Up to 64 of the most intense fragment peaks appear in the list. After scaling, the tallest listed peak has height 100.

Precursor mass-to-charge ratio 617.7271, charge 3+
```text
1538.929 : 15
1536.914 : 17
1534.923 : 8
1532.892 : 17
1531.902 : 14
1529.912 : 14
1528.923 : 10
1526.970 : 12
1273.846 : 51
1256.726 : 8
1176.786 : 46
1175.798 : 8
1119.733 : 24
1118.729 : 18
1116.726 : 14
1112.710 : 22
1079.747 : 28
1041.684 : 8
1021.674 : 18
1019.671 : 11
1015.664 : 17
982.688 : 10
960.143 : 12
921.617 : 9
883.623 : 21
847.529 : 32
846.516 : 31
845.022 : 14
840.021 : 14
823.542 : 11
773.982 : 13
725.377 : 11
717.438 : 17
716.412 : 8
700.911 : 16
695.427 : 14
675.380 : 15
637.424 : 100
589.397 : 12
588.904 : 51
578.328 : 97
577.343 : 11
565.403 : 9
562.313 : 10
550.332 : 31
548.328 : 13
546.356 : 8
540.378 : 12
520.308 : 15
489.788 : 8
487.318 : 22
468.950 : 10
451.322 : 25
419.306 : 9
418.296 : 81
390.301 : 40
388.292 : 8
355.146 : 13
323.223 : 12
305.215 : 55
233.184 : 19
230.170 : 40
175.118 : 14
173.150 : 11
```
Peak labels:
| m/z | ion |
|---|---|
| 305.215 | whole tag |
| 390.301 | a1 |
| 418.296 | b1 |
| 451.322 | y1 |
| 540.378 | y4²⁺ |
| 550.332 | a2 |
| 578.328 | b2 |
| 588.904 | y5²⁺ |
| 637.424 | y6²⁺ |
| 675.380 | b3 |
| 717.438 | y7²⁺ |
| 883.623 | y2 |
| 982.688 | y3 |
| 1079.747 | y4 |
| 1176.786 | y5 |
| 1273.846 | y6 |
Putative IDs: {"(tmtpro)-LC(cam)PPPVK(tmtpro)K(tmtpro)": "99%"}
Modifications: a TMTpro tag on the N-terminus, carbamidomethylation on C2, a TMTpro tag on K7 and a TMTpro tag on K8
Calculated monoisotopic mass: 1850.1633 Da
Explained intensity: 50%
Observed mass: 1850.159 Da
Peptide ends: one end was not made by the enzyme
Order not shown by the fragments: none

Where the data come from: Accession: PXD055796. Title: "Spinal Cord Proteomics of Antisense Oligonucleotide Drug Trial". In terms of species, the sample is from Homo sapiens. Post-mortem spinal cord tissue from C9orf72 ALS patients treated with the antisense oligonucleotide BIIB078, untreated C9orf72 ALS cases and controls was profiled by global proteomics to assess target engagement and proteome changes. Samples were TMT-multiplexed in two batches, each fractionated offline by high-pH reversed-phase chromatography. Conditions of this sample: run type: fraction series; material: spinal cord tissue; extract: high-pH reversed-phase peptide fraction; fraction: 43. Proteins were proteolysed with trypsin. Fragment spectra were generated by HCD and measured on Orbitrap Astral.